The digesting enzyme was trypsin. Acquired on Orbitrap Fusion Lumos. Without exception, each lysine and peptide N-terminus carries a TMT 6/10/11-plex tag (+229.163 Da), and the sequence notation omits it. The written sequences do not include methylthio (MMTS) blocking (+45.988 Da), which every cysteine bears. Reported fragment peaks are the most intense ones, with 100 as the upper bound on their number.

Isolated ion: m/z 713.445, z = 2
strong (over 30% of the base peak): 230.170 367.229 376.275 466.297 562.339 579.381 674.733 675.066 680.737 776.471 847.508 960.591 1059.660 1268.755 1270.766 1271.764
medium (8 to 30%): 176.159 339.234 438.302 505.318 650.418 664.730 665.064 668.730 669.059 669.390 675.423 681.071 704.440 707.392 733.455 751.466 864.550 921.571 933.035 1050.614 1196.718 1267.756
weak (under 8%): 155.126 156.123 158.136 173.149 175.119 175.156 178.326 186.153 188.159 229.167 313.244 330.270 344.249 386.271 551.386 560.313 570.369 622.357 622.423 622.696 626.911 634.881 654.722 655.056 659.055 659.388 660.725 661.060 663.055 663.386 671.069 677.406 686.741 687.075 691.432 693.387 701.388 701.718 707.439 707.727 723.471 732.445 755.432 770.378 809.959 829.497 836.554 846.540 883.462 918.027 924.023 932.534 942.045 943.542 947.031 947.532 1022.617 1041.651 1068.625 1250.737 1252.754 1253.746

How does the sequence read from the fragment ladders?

With m/z 713.445 and charge 2+, the precursor has a neutral mass of 1424.875 Da.

y series, C-terminal residue first, counted from water plus a proton (19.018):
y1 376.275: +357.257 = K(+229.16)
y2 505.318: +129.043 = E
y3 562.339: +57.021 = G
y4 675.423: +113.084 = L/I
y5 776.471: +101.048 = T
y6 847.508: +71.037 = A
y7 960.591: +113.083 = L/I
y8 1059.660: +99.069 = V
Intact peptide (MH+) less the final y ion: 366.22 = H with the terminal +229.16

b ladder as read from the N-terminus, with a proton (1.007) as the base:
b1 367.229: +366.222 = H with the terminal +229.16
b2 466.297: +99.068 = V
b3 579.381: +113.084 = L/I
b4 650.418: +71.037 = A
b5 751.466: +101.048 = T
b6 864.550: +113.084 = L/I
b7 921.571: +57.021 = G
b8 1050.614: +129.043 = E
Final b -> MH+ less water: 357.26 = K(+229.16)

Peptide match HVLATLGEK; calc. mass 1424.876 Da. Telling L from I takes more than these masses.

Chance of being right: 0.99
Annotated peaks:
* 230.17 = cleaved tag
* 339.23 = a1
* 367.23 = b1
* 376.28 = y1
* 438.30 = a2
* 466.30 = b2
* 505.32 = y2
* 551.39 = a3
* 562.34 = y3
* 579.38 = b3
* 622.42 = a4
* 650.42 = b4
* 675.42 = y4
* 704.44 = p-18^2
* 723.47 = a5
* 733.46 = b5-18
* 751.47 = b5
* 776.47 = y5
* 829.50 = y6-18
* 836.55 = a6
* 846.54 = b6-18
* 847.51 = y6
* 864.55 = b6
* 921.57 = b7
* 960.59 = y7
* 1022.62 = a8
* 1041.65 = y8-18
* 1050.61 = b8
* 1059.66 = y8